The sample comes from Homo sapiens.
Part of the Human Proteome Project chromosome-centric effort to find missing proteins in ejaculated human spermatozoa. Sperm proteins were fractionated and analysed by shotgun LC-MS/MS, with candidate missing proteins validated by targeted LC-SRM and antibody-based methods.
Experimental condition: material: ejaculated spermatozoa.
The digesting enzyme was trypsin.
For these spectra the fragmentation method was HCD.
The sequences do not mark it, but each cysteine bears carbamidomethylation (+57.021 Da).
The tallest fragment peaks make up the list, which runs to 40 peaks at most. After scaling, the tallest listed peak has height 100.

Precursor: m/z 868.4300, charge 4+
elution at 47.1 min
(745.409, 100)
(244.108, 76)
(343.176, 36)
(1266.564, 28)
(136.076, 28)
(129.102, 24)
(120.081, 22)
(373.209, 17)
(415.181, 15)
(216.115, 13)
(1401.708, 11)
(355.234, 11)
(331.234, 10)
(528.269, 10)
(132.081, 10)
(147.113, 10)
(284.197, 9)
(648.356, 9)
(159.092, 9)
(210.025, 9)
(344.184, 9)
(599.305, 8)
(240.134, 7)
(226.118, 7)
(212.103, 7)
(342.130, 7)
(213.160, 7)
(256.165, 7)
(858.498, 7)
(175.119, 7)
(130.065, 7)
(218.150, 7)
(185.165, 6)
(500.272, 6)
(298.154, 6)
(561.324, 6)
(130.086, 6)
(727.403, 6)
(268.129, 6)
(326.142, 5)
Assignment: GWVLGPNNYYSFASQQQKPEDTTIPSTELAK picked at isotope +1
Reliability: probable
Modifications: none | Calculated monoisotopic mass: 3468.6838 Da | Share of listed intensity explained: 79% | Order taken from the database: G1-W2, L4-K18, P19-T23, T27-E28
Peak annotations:
  147.113 y(1)+
  218.150 y(2)+
  331.234 y(3)+
  561.324 y(5)+
  648.356 y(6)+
  745.409 y(7)+
  373.209 y(7)++
  858.498 y(8)+
  1401.708 y(13)+
  244.108 b(2)+
  343.176 b(3)+
  129.102 y(1)-H2O+
  130.086 y(1)-NH3+
  727.403 y(7)-H2O+
  216.115 a(2)+
  185.165 int(VL-CO)
  212.103 int(PN)
  213.160 int(VL)
  342.130 int(PED)
  344.184 int(TEL)
  415.181 int(PSTE)
  528.269 int(PSTEL)
  599.305 int(PSTELA)
  120.081 imm. F
  136.076 imm. Y
  159.092 imm. W